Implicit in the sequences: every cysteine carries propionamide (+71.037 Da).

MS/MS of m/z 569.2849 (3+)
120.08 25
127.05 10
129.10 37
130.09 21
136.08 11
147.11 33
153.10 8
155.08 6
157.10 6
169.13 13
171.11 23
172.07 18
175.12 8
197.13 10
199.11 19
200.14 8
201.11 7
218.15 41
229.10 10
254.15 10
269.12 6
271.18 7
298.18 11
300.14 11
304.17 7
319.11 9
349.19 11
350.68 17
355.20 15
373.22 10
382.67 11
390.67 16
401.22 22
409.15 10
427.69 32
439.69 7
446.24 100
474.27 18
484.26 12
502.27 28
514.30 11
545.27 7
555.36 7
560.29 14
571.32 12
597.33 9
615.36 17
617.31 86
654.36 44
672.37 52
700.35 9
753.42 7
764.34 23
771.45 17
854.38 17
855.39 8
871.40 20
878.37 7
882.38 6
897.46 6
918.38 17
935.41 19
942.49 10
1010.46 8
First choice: TPVGFIGVGNM[+15.9949]GNPMAK (prob. 99%)
Mods: oxidation on M11; Monoisotopic mass: 1704.8327 Da; Intensity explained: 84%; Bond coverage: 15 of 16; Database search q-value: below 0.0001; Source protein: 3-hydroxyisobutyrate dehydrogenase, mitochondrial (HIBADH, Q2HJD7); Location: 40-56; Protein's organism: Bos taurus
Fragment matches:
- imm(F), 120.08
- y1-H2O, 129.10
- y1-NH3, 130.09
- y1, 147.11
- VG internal, 157.10
- PV-CO internal, 169.13
- a2, 171.11
- GN internal, 172.07
- PV internal, 197.13
- b2, 199.11
- y2-H2O, 200.14
- PM-CO internal, 201.11
- y2, 218.15
- PM internal, 229.10
- PVG internal, 254.15
- GNP internal, 269.12
- b3, 298.18
- PMA internal, 300.14
- VGF internal, 304.17
- GNM[+15.9949] internal, 319.11
- y3, 349.19
- y7-CH4SO²⁺, 350.68
- b4, 355.20
- y7²⁺, 382.67
- PVGF internal, 401.22
- y8²⁺, 439.69
- y4, 446.24
- a5, 474.27
- b5-H2O, 484.26
- b5, 502.27
- PVGFI internal, 514.30
- y5, 560.29
- PVGFIG internal, 571.32
- b6-H2O, 597.33
- b6, 615.36
- y6, 617.31
- b7-H2O, 654.36
- b7, 672.37
- y7-CH4SO, 700.35
- b8-H2O, 753.42
- y7, 764.34
- b8, 771.45
- y9-CH4SO, 871.40
- y8, 878.37
- y9-NH3, 918.38
- y9, 935.41
- b10, 942.49

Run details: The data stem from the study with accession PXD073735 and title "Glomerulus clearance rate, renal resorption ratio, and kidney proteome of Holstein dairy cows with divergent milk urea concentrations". Taxon: Bos taurus. Proteins were cut into peptides with trypsin. Spectra were acquired on Q Exactive HF.